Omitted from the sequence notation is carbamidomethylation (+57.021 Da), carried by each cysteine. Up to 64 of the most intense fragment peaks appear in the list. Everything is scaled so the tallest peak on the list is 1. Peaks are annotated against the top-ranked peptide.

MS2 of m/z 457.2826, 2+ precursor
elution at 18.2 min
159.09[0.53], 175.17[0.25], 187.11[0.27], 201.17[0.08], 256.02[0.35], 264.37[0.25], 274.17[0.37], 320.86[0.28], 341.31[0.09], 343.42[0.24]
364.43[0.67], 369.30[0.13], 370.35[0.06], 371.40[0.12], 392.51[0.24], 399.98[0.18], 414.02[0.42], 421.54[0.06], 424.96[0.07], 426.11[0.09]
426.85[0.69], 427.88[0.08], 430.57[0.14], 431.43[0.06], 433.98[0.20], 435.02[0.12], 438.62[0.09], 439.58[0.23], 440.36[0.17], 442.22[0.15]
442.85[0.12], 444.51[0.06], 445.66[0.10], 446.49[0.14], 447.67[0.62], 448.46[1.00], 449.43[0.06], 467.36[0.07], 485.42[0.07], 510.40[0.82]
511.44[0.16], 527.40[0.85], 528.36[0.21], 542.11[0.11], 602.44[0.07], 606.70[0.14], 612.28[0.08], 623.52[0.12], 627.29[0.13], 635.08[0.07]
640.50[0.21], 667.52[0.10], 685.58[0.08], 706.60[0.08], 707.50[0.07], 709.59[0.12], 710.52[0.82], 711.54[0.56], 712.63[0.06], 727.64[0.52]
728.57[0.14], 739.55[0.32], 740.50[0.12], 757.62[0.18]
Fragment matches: 175.17 (y1 +R), 527.40 (y4 +PRV), 264.37 (y4++), 640.50 (y5 +L), 727.64 (y6 +S), 364.43 (y6++), 414.02 (y7++ +V), 187.11 (b2 +SV), 739.55 (b7), 369.30 (b4-H2O), 159.09 (a2), 274.17 (b3 or y2), 320.86 (y5++ or b6++), 448.46 (parent-H2O++), 528.36 (y4 iso1), 728.57 (y6 iso1), 740.50 (b7 iso1)
Assignment: SVSLPRVR (99%)
Formula: C39H72N14O11 | Calculated monoisotopic mass: 912.5505 Da | Intensity explained: 43% | Backbone bonds with an ion: 5 of 7 | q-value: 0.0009 | From protein: Large ribosomal subunit protein uL5 (rplE, P12877) | Taxon: Bacillus subtilis | Cleavage: one end was not made by the enzyme

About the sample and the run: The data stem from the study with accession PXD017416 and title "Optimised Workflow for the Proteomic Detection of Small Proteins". Organism: Bacillus subtilis subsp. subtilis str. 168. Recorded for this sample: strain: 168 trp+; material: cells (intracellular proteins); extract: Lys-C digest; method: LTQ Orbitrap Elite, CID. Fragmentation technique: CID. Fragment tolerance: 0.5 m/z.